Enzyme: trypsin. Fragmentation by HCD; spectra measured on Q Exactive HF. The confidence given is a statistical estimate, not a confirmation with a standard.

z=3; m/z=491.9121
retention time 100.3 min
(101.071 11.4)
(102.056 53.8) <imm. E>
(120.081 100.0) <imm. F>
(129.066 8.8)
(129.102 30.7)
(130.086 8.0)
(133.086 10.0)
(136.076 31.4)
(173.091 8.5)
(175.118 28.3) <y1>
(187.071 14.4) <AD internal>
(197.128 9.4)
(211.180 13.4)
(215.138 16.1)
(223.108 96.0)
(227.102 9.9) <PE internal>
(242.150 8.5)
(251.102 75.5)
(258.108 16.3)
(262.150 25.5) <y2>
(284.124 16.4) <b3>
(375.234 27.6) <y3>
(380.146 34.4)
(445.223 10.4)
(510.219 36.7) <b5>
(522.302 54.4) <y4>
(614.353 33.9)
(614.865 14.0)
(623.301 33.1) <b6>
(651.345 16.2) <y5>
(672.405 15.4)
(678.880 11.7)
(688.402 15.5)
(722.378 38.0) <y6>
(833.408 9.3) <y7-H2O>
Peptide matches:
1. PADPELEAEFLSR [very high, 99%]
Chemical formula: C65H100N16O23; Calculated mass: 1472.7147 Da; Mass error: -0.2 ppm; Explained intensity: 49%; Bond coverage: 9 of 12; Stretches of unproven order: P1-D3, P4-E5